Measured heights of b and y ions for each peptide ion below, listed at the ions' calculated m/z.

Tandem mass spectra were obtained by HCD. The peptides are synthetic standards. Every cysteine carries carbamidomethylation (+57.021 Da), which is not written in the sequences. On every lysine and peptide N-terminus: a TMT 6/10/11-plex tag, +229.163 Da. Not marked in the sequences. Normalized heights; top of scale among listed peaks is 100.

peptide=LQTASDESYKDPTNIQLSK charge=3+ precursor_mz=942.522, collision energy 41
343.254 100 b(1)
376.276 80 y(1)
463.308 96 y(2)
471.313 82 b(2)
572.361 38 b(3)
576.392 69 y(3)
643.398 38 b(4)
704.450 49 y(4)
730.430 17 b(5)
791.430 12 b(10)++
817.534 13 y(5)
845.457 64 b(6)
848.943 92 b(11)++
931.577 13 y(6)
947.994 9 b(13)++
974.499 25 b(7)
991.054 11 y(13)++
1005.015 7 b(14)++
1032.625 11 y(7)
1061.531 25 b(8)
1129.678 55 y(8)
1224.595 13 b(9)
1244.705 8 y(9)

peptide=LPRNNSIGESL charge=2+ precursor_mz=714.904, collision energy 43
132.102 37 y(1)
219.134 53 y(2)
343.254 100 b(1)
412.751 15 b(5)++
440.307 5 b(2)
456.267 26 b(6)++
512.809 6 b(7)++
541.319 17 b(8)++
596.408 5 b(3)
605.841 23 b(9)++
649.357 7 b(10)++
710.451 3 b(4)
824.494 4 b(5)
911.526 9 b(6)
1081.632 4 b(8)
1086.554 24 y(10)
1210.674 2 b(9)

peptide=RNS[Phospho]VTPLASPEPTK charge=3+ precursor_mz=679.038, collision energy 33
239.165 1 y(2)++
250.661 1 b(2)++
287.692 28 y(3)++
334.160 5 b(3)++
376.276 16 y(1)
386.271 2 b(1)
400.739 17 y(5)++
434.218 10 b(5)++
444.255 7 y(6)++
477.323 9 y(2)
482.744 2 b(6)++
539.286 23 b(7)++
574.376 100 y(3)
574.805 23 b(8)++
584.842 7 y(9)++
618.321 9 b(9)++
666.847 2 b(10)++
703.419 12 y(4)
731.369 11 b(11)++
766.381 2 b(4)
800.472 52 y(5)
867.429 4 b(5)
887.504 16 y(6)
958.541 10 y(7)
1071.625 1 y(8)
1077.566 2 b(7)
1148.603 3 b(8)
1168.677 7 y(9)
1269.725 2 y(10)

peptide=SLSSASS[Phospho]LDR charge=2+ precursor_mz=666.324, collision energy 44
175.119 100 y(1)
290.146 6 y(2)
317.202 38 b(1)
403.230 6 y(3)
430.286 18 b(2)
517.318 23 b(3)
604.350 34 b(4)
675.387 20 b(5)
762.419 3 b(6)

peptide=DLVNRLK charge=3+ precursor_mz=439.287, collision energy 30
245.184 3 y(2)++
323.234 7 y(3)++
345.197 40 b(1)
376.276 92 y(1)
380.256 4 y(4)++
414.250 67 b(5)++
429.790 7 y(5)++
458.281 62 b(2)
470.793 11 b(6)++
486.332 100 y(6)++
489.360 62 y(2)
557.350 48 b(3)
671.393 13 b(4)

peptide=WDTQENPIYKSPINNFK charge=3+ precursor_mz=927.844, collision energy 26
376.276 42 y(1)
416.250 25 b(1)
481.287 6 y(6)++
523.344 25 y(2)
531.276 69 b(2)
632.324 19 b(3)
637.387 25 y(3)
703.432 28 y(8)++
751.430 47 y(4)
760.383 31 b(4)
784.964 33 y(9)++
864.514 14 y(5)
867.467 78 b(10)++
889.425 50 b(5)
890.032 56 y(11)++
910.983 69 b(11)++
947.054 25 y(12)++
959.509 6 b(12)++
961.567 100 y(6)
1003.468 89 b(6)
1011.575 14 y(13)++
1016.051 14 b(13)++
1048.599 75 y(7)
1073.073 11 b(14)++
1075.604 11 y(14)++
1100.521 11 b(7)
1126.128 28 y(15)++
1130.094 11 b(15)++
1183.641 17 y(16)++
1203.628 11 b(16)++
1213.605 28 b(8)
1376.668 14 b(9)
1405.857 19 y(8)
1568.920 17 y(9)
1779.057 6 y(11)

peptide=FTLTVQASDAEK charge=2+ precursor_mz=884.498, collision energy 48
376.276 42 y(1)
377.239 97 b(1)
478.286 100 b(2)
505.318 13 y(2)
576.355 29 y(3)
591.370 48 b(3)
692.418 47 b(4)
778.414 7 y(5)
791.486 9 b(5)
849.452 4 y(6)
919.545 8 b(6)

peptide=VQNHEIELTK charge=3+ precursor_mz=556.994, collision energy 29
354.703 28 b(4)++
376.276 13 y(1)
419.224 100 b(5)++
457.297 3 b(2)
475.766 37 b(6)++
477.323 33 y(2)
540.288 58 b(7)++
549.821 1 y(7)++
571.340 10 b(3)
590.407 26 y(3)
596.830 14 b(8)++
708.399 7 b(4)
719.450 38 y(4)
832.534 31 y(5)
837.442 4 b(5)
961.577 5 y(6)

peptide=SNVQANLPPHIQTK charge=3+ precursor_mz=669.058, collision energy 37
317.202 4 b(1)
376.276 22 y(1)
428.266 23 y(5)++
431.245 22 b(2)
476.793 17 y(6)++
477.323 26 y(2)
525.319 60 y(7)++
530.314 29 b(3)
605.382 56 y(3)
644.354 6 b(10)++
658.372 38 b(4)
700.896 2 b(11)++
718.466 45 y(4)
729.409 36 b(5)
764.925 1 b(12)++
815.449 12 b(13)++
843.452 100 b(6)
855.525 23 y(5)
952.578 34 y(6)
956.536 46 b(7)
1049.630 19 y(7)

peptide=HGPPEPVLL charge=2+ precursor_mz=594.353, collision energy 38
132.102 2 y(1)
245.186 13 y(2)
309.682 3 b(4)++
367.229 19 b(1)
374.203 33 b(5)++
422.729 100 b(6)++
424.251 32 b(2)
441.307 4 y(4)
472.264 7 b(7)++
521.303 8 b(3)
747.399 31 b(5)
844.451 1 b(6)
943.520 6 b(7)

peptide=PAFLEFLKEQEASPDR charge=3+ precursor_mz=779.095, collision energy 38
175.119 100 y(1)
387.199 17 y(3)
398.260 26 b(2)
474.231 12 y(4)
545.268 18 y(5)
644.838 10 y(9)++
658.413 21 b(4)
674.310 8 y(6)
701.380 7 y(10)++
702.936 17 b(8)++
767.458 13 b(9)++
774.915 19 y(11)++
787.455 30 b(5)
802.369 16 y(7)
831.487 14 b(10)++
839.436 6 y(12)++
896.008 27 b(11)++
931.412 6 y(8)
934.524 11 b(6)
969.512 15 y(14)++
975.043 11 b(13)++
1005.031 6 y(15)++
1047.608 10 b(7)
1081.083 24 b(15)++

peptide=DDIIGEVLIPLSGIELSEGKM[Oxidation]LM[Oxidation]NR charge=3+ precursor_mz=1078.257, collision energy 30
460.224 50 b(2)
573.308 33 b(3)
686.392 33 b(4)
872.456 50 b(6)
971.525 50 b(7)
1018.540 50 y(16)++
1084.609 67 b(8)
1197.693 100 b(9)
1274.190 17 y(21)++

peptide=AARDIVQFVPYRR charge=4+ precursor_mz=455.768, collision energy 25
166.114 1 y(2)++
175.119 28 y(1)
264.676 14 b(3)++
296.172 70 y(4)++
301.207 1 b(1)
322.190 33 b(4)++
331.220 2 y(2)
345.706 5 y(5)++
355.538 2 y(8)+++
372.244 2 b(2)
378.732 9 b(5)++
419.240 9 y(6)++
428.266 27 b(6)++
483.269 19 y(7)++
492.295 96 b(7)++
494.283 4 y(3)
532.804 17 y(8)++
549.317 20 b(12)+++
565.830 100 b(8)++
589.346 12 y(9)++
591.336 54 y(4)
615.364 19 b(9)++
646.859 7 y(10)++
690.405 1 y(5)
983.584 1 b(7)

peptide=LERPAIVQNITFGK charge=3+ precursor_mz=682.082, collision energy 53
314.703 24 b(3)++
343.254 94 b(1)
363.229 10 b(4)++
376.276 48 y(1)
398.748 43 b(5)++
433.297 100 y(2)
455.290 25 b(6)++
472.297 75 b(2)
504.824 17 b(7)++
568.853 19 b(8)++
580.366 37 y(3)
625.875 10 b(9)++
628.398 14 b(3)
681.413 25 y(4)
682.417 8 b(10)++
725.451 8 b(4)
794.497 4 y(5)
796.488 11 b(5)
909.572 8 b(6)
1008.640 6 b(7)
1136.699 2 b(8)
1250.742 4 b(9)